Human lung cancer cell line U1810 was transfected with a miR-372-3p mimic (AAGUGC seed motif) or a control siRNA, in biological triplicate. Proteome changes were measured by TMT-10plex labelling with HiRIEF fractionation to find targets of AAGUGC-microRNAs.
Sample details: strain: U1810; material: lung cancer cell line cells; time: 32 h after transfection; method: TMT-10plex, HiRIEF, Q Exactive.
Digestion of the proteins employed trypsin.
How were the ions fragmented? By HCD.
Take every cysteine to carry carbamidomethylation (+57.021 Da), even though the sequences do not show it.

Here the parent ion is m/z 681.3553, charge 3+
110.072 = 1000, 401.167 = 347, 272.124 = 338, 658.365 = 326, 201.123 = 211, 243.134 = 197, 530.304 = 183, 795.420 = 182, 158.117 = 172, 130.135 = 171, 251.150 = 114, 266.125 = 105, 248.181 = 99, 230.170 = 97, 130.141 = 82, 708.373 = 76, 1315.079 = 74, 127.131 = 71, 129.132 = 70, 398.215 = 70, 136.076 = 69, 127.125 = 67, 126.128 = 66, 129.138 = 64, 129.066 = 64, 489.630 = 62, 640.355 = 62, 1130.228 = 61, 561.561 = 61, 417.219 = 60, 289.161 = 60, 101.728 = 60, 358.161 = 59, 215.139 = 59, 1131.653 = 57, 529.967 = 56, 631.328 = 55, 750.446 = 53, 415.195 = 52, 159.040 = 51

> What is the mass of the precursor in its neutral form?
The expression (m/z − 1.00728) × 3 evaluates to 2041.044 Da.

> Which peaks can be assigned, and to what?
y2 +NR 289.161
y3 +Q 417.219
y4 +L 530.304
y5 +Q 658.365
y6 +H 795.420
y6²⁺ 398.215
b1 +[Carbamyl]-D 159.040
b2 +L 272.124
b3 +E 401.167
y10-NH3²⁺ 631.328
internal LE-CO 215.139
internal LE 243.134
internal LH 251.150
internal HQ 266.125
H immonium 110.072

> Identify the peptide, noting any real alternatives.
[Carbamyl]-DLEILHQQNIHQLQNR (prob. 99%)

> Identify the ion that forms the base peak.
It is H immonium at m/z 110.072: the immonium ion of histidine.

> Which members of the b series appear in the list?
b1, b2 and b3.